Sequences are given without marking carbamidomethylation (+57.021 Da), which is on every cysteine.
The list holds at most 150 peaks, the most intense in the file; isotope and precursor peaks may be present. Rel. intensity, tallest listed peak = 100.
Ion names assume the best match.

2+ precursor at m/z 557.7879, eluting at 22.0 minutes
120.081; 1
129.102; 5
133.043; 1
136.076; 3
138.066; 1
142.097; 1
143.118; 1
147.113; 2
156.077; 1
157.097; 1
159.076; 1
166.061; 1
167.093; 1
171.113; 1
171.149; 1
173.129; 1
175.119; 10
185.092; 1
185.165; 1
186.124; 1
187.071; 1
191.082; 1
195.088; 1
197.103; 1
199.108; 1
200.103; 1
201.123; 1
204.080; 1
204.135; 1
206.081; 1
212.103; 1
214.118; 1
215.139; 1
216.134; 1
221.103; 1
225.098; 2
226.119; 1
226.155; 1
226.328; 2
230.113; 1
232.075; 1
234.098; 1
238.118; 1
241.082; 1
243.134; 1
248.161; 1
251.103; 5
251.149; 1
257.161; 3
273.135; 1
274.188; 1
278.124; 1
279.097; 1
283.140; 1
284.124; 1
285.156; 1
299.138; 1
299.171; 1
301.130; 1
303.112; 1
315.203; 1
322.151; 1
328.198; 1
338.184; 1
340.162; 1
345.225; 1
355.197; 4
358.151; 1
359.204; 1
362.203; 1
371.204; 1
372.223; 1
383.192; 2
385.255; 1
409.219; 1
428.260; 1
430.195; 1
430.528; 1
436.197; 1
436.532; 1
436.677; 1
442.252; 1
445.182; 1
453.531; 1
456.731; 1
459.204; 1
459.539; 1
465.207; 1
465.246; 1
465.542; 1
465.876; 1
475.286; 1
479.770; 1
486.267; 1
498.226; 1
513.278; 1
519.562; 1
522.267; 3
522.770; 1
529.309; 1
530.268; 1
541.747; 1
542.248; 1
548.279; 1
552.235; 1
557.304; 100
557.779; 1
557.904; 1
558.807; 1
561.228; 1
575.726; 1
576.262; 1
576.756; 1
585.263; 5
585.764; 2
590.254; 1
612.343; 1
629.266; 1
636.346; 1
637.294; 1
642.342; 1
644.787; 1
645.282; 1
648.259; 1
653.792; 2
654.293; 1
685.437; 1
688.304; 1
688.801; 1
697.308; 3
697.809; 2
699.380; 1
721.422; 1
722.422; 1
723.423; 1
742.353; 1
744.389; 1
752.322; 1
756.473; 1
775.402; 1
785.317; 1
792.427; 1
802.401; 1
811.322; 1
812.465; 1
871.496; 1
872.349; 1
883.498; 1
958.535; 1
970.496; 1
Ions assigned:
- y1, 147.113
- y2, 248.161
- y3, 362.203
- y4, 475.286
- y5, 612.343
- y6, 699.380
- y7, 812.465
- y8, 883.498
- y8^2, 442.252
- y9^2, 522.267
- b2, 232.075
- b3, 303.112
- y1-H2O, 129.102
- a2, 204.080
- C(cam) immonium, 133.043
- y9^2 13C, 522.770
Potential peptides:
1. ACALSHINTK 0.90
Mods: only the fixed ones
Formula: C46H79N15O15S
Monoisotopic mass: 1113.5601 Da
Share of listed intensity explained: 9%
Observed mass: 1113.561 Da

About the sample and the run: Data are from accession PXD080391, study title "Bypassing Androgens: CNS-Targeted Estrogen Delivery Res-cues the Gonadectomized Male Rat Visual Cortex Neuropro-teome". Species sampled: Rattus norvegicus. Conditions of this sample: strain: Brown Norway; material: visual cortex; treatment: orchiectomy. Digest: trypsin. Data acquired on Orbitrap Exploris 480.